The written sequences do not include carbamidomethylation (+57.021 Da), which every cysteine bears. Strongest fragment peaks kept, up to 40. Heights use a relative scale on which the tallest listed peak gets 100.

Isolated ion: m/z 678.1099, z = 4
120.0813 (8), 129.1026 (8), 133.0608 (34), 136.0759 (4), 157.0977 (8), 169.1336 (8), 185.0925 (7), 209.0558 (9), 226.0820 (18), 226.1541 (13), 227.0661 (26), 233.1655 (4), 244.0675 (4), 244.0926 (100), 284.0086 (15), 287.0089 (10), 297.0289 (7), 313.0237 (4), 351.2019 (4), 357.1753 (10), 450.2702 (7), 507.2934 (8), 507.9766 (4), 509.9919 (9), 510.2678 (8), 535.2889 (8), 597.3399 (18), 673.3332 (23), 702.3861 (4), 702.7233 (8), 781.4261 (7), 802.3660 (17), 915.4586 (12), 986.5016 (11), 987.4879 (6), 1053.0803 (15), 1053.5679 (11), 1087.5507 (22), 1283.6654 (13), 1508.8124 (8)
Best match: DQIPSPGLM(ox)VFPKPVTALEYTFSR [probable]
Molecular formula: C125H193N29O36S | Calculated monoisotopic mass: 2708.3884 Da | Precursor error: +8.2 ppm | Intensity explained: 60% | Source protein: Sodium/potassium-transporting ATPase subunit beta-3 (ATP1B3, P54709) | Precursor neutral mass: 2708.410 Da | Order not fixed by the main ion series: D1-Q2, P4-F11, P12-K13, P14-V15, T21-R24
Peak identities: b2+ at 244.09, b2-NH3+ at 227.07, y5+ at 673.33, y9+ at 1087.55, b2-H2O+ at 226.08, y6+ at 802.37, internal-PK at 226.15, y11+ at 1283.67, y7+ at 915.46, y8+ at 986.50, b3+ at 357.18, internal-PS-CO at 157.10, y13+ at 1508.81, y4+ at 510.27, F immonium at 120.08, internal-PS at 185.09, Y immonium at 136.08

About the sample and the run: Sample from Homo sapiens. Proteins were cut into peptides with trypsin. Fragmented using HCD.